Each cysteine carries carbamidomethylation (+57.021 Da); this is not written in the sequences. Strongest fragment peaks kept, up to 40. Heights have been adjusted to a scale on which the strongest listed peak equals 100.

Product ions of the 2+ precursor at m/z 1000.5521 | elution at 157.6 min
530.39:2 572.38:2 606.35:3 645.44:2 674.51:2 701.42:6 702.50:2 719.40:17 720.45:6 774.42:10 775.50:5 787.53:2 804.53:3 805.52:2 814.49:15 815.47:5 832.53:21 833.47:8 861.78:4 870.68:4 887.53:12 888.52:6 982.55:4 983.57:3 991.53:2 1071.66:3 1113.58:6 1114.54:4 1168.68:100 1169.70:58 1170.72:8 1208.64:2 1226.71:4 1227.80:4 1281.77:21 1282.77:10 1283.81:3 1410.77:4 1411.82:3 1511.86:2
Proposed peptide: LFIDTELPALIEDEIIR
Chance of being right: 99%
Modifications: none; Chemical formula: C92H150N20O29; Precursor mass error: +0.9 ppm; Intensity explained: 90%; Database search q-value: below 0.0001; Observed mass: 1999.090 Da
What each peak is:
mz,ion
530.39,y4
645.44,y5
774.42,y6
887.53,y7
1071.66,y9
1168.68,y10
1281.77,y11
1410.77,y12
1511.86,y13
870.68,y15 2+
719.40,b6
832.53,b7
1113.58,b10
1226.71,b11
572.38,b5-H2O
701.42,b6-H2O
814.49,b7-H2O
1208.64,b11-H2O
804.53,a7
702.50,b6-H2O isotope
720.45,b6 isotope
775.50,y6 isotope
833.47,b7 isotope
888.52,y7 isotope
1114.54,b10 isotope
1169.70,y10 isotope
1227.80,b11 isotope
1282.77,y11 isotope
1411.82,y12 isotope

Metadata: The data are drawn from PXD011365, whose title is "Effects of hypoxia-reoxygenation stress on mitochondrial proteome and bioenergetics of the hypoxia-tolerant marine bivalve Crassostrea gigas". This sample is of Magallana gigas origin. Conditions of this sample: material: gill mitochondria; extract: phosphoprotein-enriched mitochondrial proteins. Proteins were subjected to digestion with trypsin. Fragmented using CID. The fragment scans are low resolution (about ±0.5 m/z).